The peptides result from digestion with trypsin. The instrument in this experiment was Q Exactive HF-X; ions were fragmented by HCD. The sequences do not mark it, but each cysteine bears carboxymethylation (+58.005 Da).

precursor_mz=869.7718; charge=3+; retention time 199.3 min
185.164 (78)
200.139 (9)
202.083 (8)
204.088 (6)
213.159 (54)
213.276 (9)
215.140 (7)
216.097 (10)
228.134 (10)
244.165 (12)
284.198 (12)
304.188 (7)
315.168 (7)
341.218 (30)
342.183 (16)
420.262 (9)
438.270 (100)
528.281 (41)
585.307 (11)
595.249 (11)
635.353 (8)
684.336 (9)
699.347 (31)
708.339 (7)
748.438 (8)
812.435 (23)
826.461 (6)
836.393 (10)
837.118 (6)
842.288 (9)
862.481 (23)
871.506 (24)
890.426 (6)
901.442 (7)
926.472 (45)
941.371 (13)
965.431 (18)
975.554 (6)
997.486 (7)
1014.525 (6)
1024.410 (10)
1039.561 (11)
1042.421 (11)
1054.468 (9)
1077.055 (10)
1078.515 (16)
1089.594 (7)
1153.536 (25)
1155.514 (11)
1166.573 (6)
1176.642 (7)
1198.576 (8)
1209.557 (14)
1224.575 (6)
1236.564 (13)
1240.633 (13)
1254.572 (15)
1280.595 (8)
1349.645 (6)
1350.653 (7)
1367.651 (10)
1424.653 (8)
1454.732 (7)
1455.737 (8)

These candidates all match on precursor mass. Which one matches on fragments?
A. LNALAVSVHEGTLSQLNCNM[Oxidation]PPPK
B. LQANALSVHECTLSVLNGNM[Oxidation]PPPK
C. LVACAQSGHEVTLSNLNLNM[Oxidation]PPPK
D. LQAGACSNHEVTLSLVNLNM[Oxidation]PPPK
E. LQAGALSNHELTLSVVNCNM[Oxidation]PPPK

Answer: C
Matched b and y ions per candidate: 7 for A, 7 for B, 16 for C, 7 for D and 5 for E.

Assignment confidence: almost certain, 99%
Fragment annotation: a2 at 185.16; int(NL-28) at 200.14; int(SN) at 202.08; b2 at 213.16; int(TL) at 215.14; int(QS) at 216.10; int(NL) at 228.13; y2 at 244.17; b3 at 284.20; int(LSN) at 315.17; y3 at 341.22; y4-18 at 420.26; y4 at 438.27; y5 at 585.31; y6-64 at 635.35; b13^2 at 684.34; y6 at 699.35; y7-64 at 748.44; y7 at 812.44; y8-64 at 862.48; y8 at 926.47; y9 at 1039.56; b10 at 1054.47; b11 at 1153.54; y11-64 at 1176.64; b12-18 at 1236.56; y11 at 1240.63; b12 at 1254.57; b13-18 at 1349.65; b13-17 at 1350.65; b13 at 1367.65